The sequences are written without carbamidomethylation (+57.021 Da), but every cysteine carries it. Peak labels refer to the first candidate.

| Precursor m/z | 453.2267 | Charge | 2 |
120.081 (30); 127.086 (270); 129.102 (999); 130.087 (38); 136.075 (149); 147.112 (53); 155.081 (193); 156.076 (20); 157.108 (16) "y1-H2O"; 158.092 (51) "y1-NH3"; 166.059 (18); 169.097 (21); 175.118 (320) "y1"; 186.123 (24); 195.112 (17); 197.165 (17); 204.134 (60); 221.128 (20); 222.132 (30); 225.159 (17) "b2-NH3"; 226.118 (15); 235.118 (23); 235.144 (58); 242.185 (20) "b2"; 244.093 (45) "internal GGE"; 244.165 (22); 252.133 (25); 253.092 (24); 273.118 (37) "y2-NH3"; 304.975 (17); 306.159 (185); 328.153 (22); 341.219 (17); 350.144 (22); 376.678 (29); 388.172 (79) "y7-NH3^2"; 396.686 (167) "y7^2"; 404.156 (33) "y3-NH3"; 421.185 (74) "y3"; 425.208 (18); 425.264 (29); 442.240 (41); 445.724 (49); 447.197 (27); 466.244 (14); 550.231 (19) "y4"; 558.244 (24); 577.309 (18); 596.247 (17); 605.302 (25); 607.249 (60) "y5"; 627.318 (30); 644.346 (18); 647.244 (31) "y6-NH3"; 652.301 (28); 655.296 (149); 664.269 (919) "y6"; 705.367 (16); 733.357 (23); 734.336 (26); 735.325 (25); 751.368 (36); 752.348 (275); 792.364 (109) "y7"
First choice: IKGGEMDR
Match confidence: 99%
Modifications: none
Molecular formula: C36H64N12O13S
Calculated monoisotopic mass: 904.4437 Da
Error: -5.3 ppm
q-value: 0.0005
Protein match: Methionine--tRNA ligase, cytoplasmic (Mars1, Q68FL6)
Taxon: Mus musculus
Probably mixed in: GPPPHDMR (2+), giving b2 155.081, b3 252.133, y2 306.159, y4 558.244, y5 655.296, y6 752.348

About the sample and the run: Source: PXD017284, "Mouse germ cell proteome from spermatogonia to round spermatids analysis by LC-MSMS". The material is from Mus musculus. Conditions of this sample: material: male germ cells; fraction: fraction 1. Protease: trypsin. Mass spectrometer: Q Exactive HF. Fragmentation method: HCD.